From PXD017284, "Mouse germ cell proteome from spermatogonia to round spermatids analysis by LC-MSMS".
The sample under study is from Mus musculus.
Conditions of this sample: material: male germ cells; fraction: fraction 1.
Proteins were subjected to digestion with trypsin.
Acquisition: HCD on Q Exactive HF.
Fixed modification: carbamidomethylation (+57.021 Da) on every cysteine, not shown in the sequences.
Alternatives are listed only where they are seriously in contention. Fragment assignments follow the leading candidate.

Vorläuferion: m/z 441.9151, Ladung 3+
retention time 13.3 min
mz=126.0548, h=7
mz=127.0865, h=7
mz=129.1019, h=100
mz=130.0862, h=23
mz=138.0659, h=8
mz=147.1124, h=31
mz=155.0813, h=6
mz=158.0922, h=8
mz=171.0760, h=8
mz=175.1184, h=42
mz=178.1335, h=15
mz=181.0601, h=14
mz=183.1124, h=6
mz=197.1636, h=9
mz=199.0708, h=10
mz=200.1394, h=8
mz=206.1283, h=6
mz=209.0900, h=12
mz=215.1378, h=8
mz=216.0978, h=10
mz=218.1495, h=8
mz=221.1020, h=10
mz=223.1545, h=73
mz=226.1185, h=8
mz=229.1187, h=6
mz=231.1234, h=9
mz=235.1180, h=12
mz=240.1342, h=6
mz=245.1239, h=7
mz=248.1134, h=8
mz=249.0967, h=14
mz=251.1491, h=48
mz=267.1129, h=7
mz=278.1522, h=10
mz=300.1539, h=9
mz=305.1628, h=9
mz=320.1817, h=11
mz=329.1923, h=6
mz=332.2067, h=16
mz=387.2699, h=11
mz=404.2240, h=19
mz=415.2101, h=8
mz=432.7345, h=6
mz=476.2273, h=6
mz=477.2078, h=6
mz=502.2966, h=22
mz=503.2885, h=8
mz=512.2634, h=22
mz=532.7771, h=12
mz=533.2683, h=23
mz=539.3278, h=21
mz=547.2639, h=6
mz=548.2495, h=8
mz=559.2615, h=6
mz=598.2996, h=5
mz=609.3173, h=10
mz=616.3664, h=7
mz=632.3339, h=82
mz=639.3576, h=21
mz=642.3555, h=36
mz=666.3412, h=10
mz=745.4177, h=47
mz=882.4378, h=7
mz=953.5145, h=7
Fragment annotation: y(1) 175.1184, y(9)-NH3++ 533.2683, y(4) 502.2966, y(5) 639.3576, y(9)-H2O++ 532.7771, y(3) 387.2699, y(5)++ 320.1817, y(1)-NH3 158.0922, y(8) 953.5145
Call: KIEGEKHDIVR
ID confidence: 0.99
Also possible: none close
PTMs: none | Bond coverage: 5 of 10 | Species: Mus musculus | Precursor neutral mass: 1322.723 Da
Probably mixed in: ESGPPHMK [z=2] - y(1) 147.1124, y(2) 278.1522, y(3) 415.2101, y(4) 512.2634, y(5) 609.3173, y(6) 666.3412